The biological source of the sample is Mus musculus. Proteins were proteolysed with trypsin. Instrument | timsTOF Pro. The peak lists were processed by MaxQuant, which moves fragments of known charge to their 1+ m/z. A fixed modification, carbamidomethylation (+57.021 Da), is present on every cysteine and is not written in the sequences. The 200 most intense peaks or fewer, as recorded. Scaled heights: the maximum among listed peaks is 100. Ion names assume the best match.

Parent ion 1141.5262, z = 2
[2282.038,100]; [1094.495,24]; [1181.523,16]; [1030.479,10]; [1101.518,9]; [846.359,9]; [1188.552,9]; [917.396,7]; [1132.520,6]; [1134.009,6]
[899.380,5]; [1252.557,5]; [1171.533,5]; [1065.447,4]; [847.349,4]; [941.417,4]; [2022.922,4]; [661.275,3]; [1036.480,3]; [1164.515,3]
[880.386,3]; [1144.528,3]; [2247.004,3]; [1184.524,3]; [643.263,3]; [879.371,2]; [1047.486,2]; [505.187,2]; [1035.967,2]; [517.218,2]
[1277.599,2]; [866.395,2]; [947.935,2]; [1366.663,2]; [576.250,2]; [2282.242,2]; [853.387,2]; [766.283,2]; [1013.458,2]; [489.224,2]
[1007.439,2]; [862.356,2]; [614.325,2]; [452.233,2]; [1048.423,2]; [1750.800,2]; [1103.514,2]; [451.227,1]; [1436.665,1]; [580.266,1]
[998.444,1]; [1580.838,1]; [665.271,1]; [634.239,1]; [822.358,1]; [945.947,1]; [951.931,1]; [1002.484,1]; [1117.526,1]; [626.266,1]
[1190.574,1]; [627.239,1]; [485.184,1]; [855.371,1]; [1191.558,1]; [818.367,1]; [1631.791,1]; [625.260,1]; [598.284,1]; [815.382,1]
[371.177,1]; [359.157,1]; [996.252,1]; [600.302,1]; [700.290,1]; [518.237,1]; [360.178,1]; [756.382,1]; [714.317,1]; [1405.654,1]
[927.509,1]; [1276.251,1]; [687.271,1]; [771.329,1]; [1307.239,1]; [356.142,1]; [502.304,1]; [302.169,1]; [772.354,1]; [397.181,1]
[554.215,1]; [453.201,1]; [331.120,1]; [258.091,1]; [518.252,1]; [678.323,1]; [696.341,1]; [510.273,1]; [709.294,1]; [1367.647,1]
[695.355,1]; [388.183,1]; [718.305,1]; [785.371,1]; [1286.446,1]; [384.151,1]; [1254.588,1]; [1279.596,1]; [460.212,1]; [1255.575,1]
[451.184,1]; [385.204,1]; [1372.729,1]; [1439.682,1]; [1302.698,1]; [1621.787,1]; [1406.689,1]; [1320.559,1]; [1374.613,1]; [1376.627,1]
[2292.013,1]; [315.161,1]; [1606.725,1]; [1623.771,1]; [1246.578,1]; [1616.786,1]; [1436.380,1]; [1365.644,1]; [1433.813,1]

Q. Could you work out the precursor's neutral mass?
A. 2281.038 Da, which is the difference m/z − 1.00728 multiplied by 2.

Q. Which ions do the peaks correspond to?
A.
y3	451.227
y4	580.266
y6	853.387
y9	1094.495
y10	1181.523
y11	1252.557
y12	1365.644
y13	1436.665
y15	1621.787
y20	2022.922
y21^2	1047.486
b8	661.275
b9	718.305
b10	846.359
b11	917.396
b12	1030.479
b13	1101.518
b14	1188.552
y10-NH3	1164.515
y17-H2O^2	866.395
b8-H2O	643.263
b9-H2O	700.290
b11-H2O	899.380
b12-NH3	1013.458
b14-NH3	1171.533
a10	818.367
a12	1002.484
precursor-H2O^2	1132.520
precursor	2282.038

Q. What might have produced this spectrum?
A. {"TSAGSEGAGQALASPGSCLEEFR": "99%"}

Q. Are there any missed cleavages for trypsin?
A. Missed cleavages: none.

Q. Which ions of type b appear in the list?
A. b8, b9, b10, b11, b12, b13 and b14.